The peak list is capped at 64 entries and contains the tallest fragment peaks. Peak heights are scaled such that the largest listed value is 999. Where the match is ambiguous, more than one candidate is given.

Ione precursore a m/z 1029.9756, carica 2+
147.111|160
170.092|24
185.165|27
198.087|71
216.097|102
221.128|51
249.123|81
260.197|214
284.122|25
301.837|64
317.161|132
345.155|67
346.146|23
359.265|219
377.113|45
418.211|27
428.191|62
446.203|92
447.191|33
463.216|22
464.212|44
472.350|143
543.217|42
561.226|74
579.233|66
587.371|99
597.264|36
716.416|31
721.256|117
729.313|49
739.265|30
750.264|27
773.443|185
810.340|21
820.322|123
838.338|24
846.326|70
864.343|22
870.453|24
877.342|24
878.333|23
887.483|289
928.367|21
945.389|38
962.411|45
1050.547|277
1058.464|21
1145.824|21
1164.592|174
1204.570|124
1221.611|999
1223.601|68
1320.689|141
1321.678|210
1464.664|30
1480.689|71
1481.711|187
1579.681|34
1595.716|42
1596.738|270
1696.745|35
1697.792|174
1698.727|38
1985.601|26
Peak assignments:
147.111 y1+
260.197 y2+
359.265 y3+
472.350 y4+
587.371 y5+
716.416 y6+
773.443 y7+
887.483 y8+
1050.547 y9+
1164.592 y10+
1221.611 y11+
1320.689 y12+
1480.689 y13+
1595.716 y14+
216.097 b3+
464.212 b5+
579.233 b6+
739.265 b7+
838.338 b8+
870.453 y8-NH3+
1204.570 y11-NH3+
198.087 b3-H2O+
345.155 b4-H2O+
446.203 b5-H2O+
561.226 b6-H2O+
721.256 b7-H2O+
820.322 b8-H2O+
877.342 b9-H2O+
810.340 a8+
221.128 internal TF-CO
249.123 internal TF
377.113 internal TDC(cam)
Sequences that fit: {"GGTFTDC(cam)VGNYNGEDIVIK": 0.99}
Formula: C88H135N23O32S; Intensity explained: 69%; Bonds covered: 15 of 18; Protein: 5-oxoprolinase (SMACR_03136, A0A8S8ZXX1); Position in protein: 17-35; Taxon: Sordaria macrospora; Observed mass: 2057.937 Da; Residues the ladder does not order: G1-T3, F4-T5

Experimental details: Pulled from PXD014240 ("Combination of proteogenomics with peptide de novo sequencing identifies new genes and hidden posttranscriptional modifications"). In terms of species, the sample is from Sordaria macrospora. Sample conditions: strain: R19027 (wild type); genotype: wild type; genome: PRJNA391581; material: mycelium; time: 7 days; medium: BMM liquid medium; method: trypsin digestion, pH 8. Digest: trypsin.